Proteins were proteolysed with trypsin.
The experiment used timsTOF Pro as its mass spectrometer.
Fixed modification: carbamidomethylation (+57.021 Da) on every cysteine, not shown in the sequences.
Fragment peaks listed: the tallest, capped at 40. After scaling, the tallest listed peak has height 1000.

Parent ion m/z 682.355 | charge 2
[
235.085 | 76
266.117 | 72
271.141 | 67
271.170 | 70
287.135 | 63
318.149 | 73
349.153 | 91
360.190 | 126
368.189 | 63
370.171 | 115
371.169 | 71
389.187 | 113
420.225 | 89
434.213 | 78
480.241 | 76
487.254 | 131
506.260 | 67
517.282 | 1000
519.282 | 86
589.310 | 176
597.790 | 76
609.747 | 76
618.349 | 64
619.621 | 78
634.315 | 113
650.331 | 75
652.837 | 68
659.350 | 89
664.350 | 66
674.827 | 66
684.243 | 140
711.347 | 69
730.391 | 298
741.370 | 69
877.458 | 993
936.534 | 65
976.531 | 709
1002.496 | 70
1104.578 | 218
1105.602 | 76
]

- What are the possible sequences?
  1) TSAGAVFNVPICK (confidence 99%)

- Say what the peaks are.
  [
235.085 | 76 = ?
266.117 | 72 = ?
271.141 | 67 = ?
271.170 | 70 = ?
287.135 | 63 = internal SAGA
318.149 | 73 = ?
349.153 | 91 = ?
360.190 | 126 = ?
368.189 | 63 = ?
370.171 | 115 = b5-18
371.169 | 71 = ?
389.187 | 113 = ?
420.225 | 89 = y3
434.213 | 78 = ?
480.241 | 76 = ?
487.254 | 131 = b6
506.260 | 67 = ?
517.282 | 1000 = y4
519.282 | 86 = ?
589.310 | 176 = ?
597.790 | 76 = ?
609.747 | 76 = ?
618.349 | 64 = ?
619.621 | 78 = ?
634.315 | 113 = b7
650.331 | 75 = ?
652.837 | 68 = ?
659.350 | 89 = ?
664.350 | 66 = ?
674.827 | 66 = ?
684.243 | 140 = ?
711.347 | 69 = ?
730.391 | 298 = y6
741.370 | 69 = ?
877.458 | 993 = y7
936.534 | 65 = ?
976.531 | 709 = y8
1002.496 | 70 = ?
1104.578 | 218 = y10
1105.602 | 76 = ?
]

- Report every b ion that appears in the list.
  b6 and b7.